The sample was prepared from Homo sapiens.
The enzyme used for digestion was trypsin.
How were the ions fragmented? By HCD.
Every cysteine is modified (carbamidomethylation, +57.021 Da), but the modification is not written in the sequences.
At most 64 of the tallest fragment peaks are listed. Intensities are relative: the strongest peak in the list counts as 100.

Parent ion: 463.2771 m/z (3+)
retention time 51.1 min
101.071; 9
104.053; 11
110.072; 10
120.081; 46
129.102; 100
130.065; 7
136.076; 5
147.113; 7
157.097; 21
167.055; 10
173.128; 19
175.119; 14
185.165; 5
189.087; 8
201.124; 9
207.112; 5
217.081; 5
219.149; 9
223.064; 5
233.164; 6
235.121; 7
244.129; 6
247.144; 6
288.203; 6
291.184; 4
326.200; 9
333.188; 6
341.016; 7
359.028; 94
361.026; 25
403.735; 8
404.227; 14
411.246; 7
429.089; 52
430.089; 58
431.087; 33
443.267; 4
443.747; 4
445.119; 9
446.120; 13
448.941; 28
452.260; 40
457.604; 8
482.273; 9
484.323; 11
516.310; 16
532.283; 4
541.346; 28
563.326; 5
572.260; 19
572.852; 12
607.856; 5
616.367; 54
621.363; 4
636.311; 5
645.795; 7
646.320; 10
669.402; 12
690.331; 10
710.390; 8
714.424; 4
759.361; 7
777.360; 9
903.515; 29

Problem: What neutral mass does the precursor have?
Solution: A neutral mass of 1386.809 Da follows from (m/z − 1.00728) × 3.

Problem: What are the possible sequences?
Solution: [+43.0058]-LSLKPHQGPVLR (very strong, 99%)

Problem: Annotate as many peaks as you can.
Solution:
y1	175.12
y2	288.20
y4	484.32
y5	541.35
y6	669.40
y7 2+	403.74
y8	903.52
y8 2+	452.26
y9 2+	516.31
y10 2+	572.85
y11 2+	616.37
y11 3+	411.25
b1	157.10
b2	244.13
y11-NH3 2+	607.86
b8-H2O 2+	443.75
a1	129.10
precursor-NH3 3+	457.60
immonium Q	101.07
immonium H	110.07